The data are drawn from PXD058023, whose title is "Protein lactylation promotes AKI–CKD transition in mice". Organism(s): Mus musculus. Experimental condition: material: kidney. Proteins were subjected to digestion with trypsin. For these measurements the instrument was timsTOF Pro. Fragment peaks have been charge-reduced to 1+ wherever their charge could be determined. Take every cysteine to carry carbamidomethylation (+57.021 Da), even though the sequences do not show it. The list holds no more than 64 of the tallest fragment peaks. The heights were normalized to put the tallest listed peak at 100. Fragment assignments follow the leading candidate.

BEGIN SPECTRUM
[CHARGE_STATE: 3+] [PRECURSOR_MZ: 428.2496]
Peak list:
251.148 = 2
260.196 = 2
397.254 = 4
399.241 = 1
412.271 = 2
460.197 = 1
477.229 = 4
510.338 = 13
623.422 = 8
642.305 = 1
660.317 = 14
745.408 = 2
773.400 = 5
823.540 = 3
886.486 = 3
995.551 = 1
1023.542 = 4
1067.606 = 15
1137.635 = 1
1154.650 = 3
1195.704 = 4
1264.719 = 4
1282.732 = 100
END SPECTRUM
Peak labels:
| m/z | ion |
|---|---|
| 260.196 | y2 |
| 397.254 | y3 |
| 510.338 | y4 |
| 623.422 | y5 |
| 823.540 | y6 |
| 412.271 | y6 2+ |
| 1067.606 | y8 |
| 1195.704 | y9 |
| 399.241 | y9 3+ |
| 460.197 | b4 |
| 660.317 | b5 |
| 773.400 | b6 |
| 886.486 | b7 |
| 1023.542 | b8 |
| 642.305 | b5-H2O |
| 745.408 | a6 |
| 995.551 | a8 |
| 1282.732 | prec |
| 251.148 | int. LH |
Putative peptide: SKDEK(+72.02)ILHIK (probable)
Modifications: lactylation on K5
Elemental formula: C57H99N15O18
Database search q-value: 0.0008
Protein match: 2-oxoglutarate dehydrogenase complex component E1 (Ogdh, Q60597)
Neutral mass: 1281.727 Da